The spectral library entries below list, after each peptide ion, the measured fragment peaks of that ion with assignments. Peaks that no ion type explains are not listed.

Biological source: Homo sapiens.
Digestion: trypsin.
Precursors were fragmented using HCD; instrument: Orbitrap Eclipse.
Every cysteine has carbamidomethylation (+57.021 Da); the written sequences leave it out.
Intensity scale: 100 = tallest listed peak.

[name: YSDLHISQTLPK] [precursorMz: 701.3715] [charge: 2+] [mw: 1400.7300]
|Product m/z|relative abundance|assignment|
|---|---|---|
|129.102|52|y1-H2O|
|136.076|31|Imm-Y|
|147.113|40|y1|
|226.156|18|y2-H2O|
|244.165|100|y2|
|348.119|13|b3-H2O|
|366.126|16|b3|
|616.276|35|b5|
|673.384|15|y6|
|786.475|25|y7|
|923.534|16|y8|
|1028.484|18|b9-NH3|
|1045.488|18|b9|
|1140.570|13|b10-H2O|
|1141.569|14|b10-NH3|
Estimated probability: 99%